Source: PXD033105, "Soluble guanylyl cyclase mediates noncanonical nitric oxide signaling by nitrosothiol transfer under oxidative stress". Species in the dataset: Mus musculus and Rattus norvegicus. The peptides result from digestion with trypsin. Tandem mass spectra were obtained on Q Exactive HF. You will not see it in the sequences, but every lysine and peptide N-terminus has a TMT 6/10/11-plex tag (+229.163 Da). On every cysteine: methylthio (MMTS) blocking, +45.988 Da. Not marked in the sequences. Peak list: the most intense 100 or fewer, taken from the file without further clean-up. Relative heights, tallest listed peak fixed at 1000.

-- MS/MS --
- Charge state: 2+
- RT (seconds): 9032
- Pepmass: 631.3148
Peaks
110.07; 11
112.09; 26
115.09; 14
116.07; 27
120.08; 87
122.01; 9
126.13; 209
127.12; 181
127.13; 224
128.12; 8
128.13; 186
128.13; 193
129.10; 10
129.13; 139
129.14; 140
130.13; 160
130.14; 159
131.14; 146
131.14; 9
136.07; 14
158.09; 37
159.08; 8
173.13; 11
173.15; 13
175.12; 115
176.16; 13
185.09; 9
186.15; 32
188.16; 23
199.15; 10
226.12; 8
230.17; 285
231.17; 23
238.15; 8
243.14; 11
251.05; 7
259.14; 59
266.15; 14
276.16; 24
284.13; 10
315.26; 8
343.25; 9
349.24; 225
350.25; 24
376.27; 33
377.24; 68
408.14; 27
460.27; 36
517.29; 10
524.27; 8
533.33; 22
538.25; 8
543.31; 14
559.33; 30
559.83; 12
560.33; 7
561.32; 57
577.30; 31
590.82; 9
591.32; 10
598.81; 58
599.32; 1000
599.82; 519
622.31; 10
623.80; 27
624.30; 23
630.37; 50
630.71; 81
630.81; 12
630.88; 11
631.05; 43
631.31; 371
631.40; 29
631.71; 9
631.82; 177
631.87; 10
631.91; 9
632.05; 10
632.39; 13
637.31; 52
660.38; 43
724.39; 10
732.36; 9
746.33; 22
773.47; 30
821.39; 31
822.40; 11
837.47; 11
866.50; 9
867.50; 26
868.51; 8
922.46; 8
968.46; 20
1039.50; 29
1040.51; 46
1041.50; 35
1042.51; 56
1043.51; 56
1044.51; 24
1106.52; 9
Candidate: FM[+15.9949]TVLCTR (confidence 99%)
Monoisotopic mass: 1260.6232 Da; Explained intensity: 82%; Bonds covered: 7 of 7; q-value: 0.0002; Observed mass: 1260.615 Da; Stretches of unproven order: none
Peaks accounted for:
m/z 599.32: parent-CH4SO(2+)
m/z 599.82: parent-CH4SO(2+) M+1
m/z 631.31: parent(2+)
m/z 230.17: tag ion
m/z 349.24: a1
m/z 127.13: reporter ion
m/z 126.13: reporter ion
m/z 128.13: reporter ion
m/z 128.13: reporter ion
m/z 127.12: reporter ion
m/z 631.82: parent(2+) M+1
m/z 130.13: reporter ion
m/z 130.14: reporter ion
m/z 131.14: reporter ion
m/z 129.14: reporter ion
m/z 129.13: reporter ion
m/z 175.12: y1
m/z 120.08: immonium F
m/z 377.24: b1
m/z 259.14: y2-NH3
m/z 561.32: b3-CH4SO
m/z 637.31: y5
m/z 660.38: b4-CH4SO
m/z 158.09: y1-NH3
m/z 460.27: b2-CH4SO
m/z 821.39: y7-CH4SO
m/z 773.47: b5-CH4SO
m/z 408.14: y3-NH3
m/z 112.09: immonium R-NH3
m/z 276.16: y2
m/z 350.25: a1 M+1
m/z 231.17: tag ion M+1
m/z 968.46: b6-H2O
m/z 822.40: y7-CH4SO M+1
m/z 837.47: b5
m/z 622.31: parent-H2O(2+)
m/z 724.39: b4
m/z 131.14: reporter ion
m/z 524.27: b2
m/z 922.46: b6-CH4SO
m/z 538.25: y4
m/z 128.12: reporter ion